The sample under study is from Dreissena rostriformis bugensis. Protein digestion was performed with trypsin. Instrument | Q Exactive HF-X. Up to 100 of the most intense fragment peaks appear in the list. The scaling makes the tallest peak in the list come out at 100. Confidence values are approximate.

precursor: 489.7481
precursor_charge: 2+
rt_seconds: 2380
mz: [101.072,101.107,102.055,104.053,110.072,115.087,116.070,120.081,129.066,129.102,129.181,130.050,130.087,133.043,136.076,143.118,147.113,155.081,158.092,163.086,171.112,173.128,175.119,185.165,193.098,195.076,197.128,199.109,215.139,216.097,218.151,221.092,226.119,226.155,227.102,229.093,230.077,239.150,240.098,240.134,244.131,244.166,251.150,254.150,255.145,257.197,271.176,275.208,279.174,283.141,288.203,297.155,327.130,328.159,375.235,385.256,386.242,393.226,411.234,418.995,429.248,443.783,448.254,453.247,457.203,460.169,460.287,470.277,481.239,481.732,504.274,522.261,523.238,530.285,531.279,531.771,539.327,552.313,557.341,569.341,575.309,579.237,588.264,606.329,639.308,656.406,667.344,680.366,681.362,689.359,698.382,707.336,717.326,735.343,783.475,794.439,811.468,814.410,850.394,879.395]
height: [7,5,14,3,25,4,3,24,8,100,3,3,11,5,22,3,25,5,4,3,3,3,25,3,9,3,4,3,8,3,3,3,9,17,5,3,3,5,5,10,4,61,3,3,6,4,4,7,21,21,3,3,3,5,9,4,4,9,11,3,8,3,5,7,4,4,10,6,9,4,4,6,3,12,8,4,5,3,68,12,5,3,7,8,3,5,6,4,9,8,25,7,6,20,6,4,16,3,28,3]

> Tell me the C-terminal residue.
Lysine (K).

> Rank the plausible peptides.
KDESAGFPK
Confidence in the match: secure
Next best: none close

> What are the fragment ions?
101.107 = a1, 102.055 = Imm-E, 120.081 = Imm-F, 129.102 = y1-H2O, 130.087 = y1-NH3, 147.113 = y1, 216.097 = SAG internal, 226.119 = b2-H2O, 226.155 = y2-H2O, 227.102 = b2-NH3, 244.131 = b2, 244.166 = y2, 448.254 = y4, 481.239 = parent-NH3(2+), 588.264 = b6, 606.329 = y6, 707.336 = a7, 717.326 = b7-H2O, 735.343 = b7, 850.394 = y8

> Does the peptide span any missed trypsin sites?
The number of missed sites is 1: after K1.